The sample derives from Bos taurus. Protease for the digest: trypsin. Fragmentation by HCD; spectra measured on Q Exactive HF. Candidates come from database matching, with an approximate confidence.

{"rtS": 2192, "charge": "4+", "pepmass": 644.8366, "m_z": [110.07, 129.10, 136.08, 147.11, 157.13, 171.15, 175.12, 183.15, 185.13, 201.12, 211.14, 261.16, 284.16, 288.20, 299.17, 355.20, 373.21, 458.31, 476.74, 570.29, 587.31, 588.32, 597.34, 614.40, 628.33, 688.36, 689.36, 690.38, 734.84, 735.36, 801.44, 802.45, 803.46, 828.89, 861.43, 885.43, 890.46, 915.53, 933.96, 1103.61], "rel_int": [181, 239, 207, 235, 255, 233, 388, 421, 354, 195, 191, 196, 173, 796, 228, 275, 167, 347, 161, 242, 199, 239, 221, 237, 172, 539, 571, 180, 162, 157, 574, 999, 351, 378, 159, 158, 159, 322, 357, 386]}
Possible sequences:
  QAVLGAGLPISTPCTTINKVCASGM[+15.9949]K [55%]
  QAVLGAGLPISTP[+15.9949]CTTINKVCASGMK [35%]
The fragments leave the site open.
Protein's organism: Bos taurus
Marked peaks under the best match: 129.10 [y1-H2O] | 147.11 [y1] | 299.17 [b3] | 570.29 [y23++++] | 597.34 [b7] | 734.84 [y14++] | 828.89 [y16++] | 885.43 [y17++] | 933.96 [y18++]